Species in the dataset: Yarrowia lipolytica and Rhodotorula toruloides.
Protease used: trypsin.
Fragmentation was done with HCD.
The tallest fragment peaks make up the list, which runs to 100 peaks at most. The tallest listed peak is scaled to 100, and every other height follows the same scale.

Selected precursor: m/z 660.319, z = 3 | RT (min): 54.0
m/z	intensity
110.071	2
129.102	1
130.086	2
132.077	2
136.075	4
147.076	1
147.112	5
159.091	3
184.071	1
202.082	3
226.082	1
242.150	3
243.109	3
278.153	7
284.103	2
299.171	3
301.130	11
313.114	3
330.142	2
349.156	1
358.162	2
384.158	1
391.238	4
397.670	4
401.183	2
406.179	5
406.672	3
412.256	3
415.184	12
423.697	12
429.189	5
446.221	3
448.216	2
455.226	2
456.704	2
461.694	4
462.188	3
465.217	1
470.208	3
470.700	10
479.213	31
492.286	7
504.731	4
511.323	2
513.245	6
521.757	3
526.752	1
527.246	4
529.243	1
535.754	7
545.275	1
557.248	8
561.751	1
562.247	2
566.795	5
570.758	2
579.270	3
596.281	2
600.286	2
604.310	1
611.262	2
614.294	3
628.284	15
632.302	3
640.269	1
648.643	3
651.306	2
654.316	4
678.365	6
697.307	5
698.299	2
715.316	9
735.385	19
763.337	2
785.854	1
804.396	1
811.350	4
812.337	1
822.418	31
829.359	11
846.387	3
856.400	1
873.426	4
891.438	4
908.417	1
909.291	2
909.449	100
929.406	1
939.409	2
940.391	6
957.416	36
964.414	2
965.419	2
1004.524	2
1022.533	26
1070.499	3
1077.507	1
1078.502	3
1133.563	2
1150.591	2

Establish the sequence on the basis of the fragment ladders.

Precursor neutral mass is 1977.935 Da (m/z 660.319, charge state 3+).

y series, read from the C-terminus, beginning at water plus a proton (19.018):
y1 147.112: +128.094 = K
y2 278.153: +131.041 = M
y3 391.238: +113.085 = L/I
y4 492.286: +101.048 = T
y5 678.365: +186.079 = W
y6 735.385: +57.020 = G
y7 822.418: +87.033 = S
y8 909.449: +87.031 = S
y9 1022.533: +113.084 = L/I
y10 1150.591: +128.058 = Q
The last y ion falls 828.35 short of MH+, which corresponds to a gap of unknown composition

b ladder (N-terminus first), start = proton (1.007):
b2 301.130: +300.123 = perhaps H + Y, or N + W (order unknown)
b3 429.189: +128.059 = Q
b4 557.248: +128.059 = Q
b5 628.284: +71.036 = A
b6 715.316: +87.032 = S
b7 829.359: +114.043 = N
b8 957.416: +128.057 = Q
b9 1070.499: +113.083 = L/I

Combined: {300.123}QQASNQLSSGWTLMK. These steps give only the mass of each gap. Read L as L or I.

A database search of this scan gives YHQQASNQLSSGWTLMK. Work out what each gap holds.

300.123 Da is YH, whose residues add up to 300.122.
Peptide mass: 1977.937 Da (calculated).

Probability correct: 99%
Labelled peaks: 110.071 (immonium H), 129.102 (y1-H2O), 130.086 (y1-NH3), 136.075 (immonium Y), 147.112 (y1), 159.091 (immonium W), 184.071 (int SN-H2O), 202.082 (int SN), 242.150 (int QL), 243.109 (int NQ), 278.153 (y2), 301.130 (b2), 330.142 (int SNQ), 349.156 (b6-H2O(2+)), 358.162 (b6(2+)), 391.238 (y3), 406.179 (b7-H2O(2+)), 406.672 (b7-NH3(2+)), 415.184 (b7(2+)), 429.189 (b3), 446.221 (y8-H2O(2+)), 455.226 (y8(2+)), 470.208 (b8-H2O(2+)), 470.700 (b8-NH3(2+)), 479.213 (b8(2+)), 492.286 (y4), 526.752 (b9-H2O(2+)), 527.246 (b9-NH3(2+)), 535.754 (b9(2+)), 557.248 (b4), 566.795 (y10-H2O(2+)), 570.758 (b10-NH3(2+)), 579.270 (b10(2+)), 600.286 (a5), 611.262 (b5-NH3), 628.284 (b5), 654.316 (precursor-H2O(3+)), 678.365 (y5), 697.307 (b6-H2O), 715.316 (b6), 735.385 (y6), 785.854 (b14-H2O(2+)), 811.350 (b7-H2O), 812.337 (b7-NH3), 822.418 (y7), 829.359 (b7), 891.438 (y8-H2O), 908.417 (b16-NH3(2+)), 909.449 (y8), 939.409 (b8-H2O), 940.391 (b8-NH3), 957.416 (b8), 1004.524 (y9-H2O), 1022.533 (y9), 1070.499 (b9), 1133.563 (y10-NH3), 1150.591 (y10)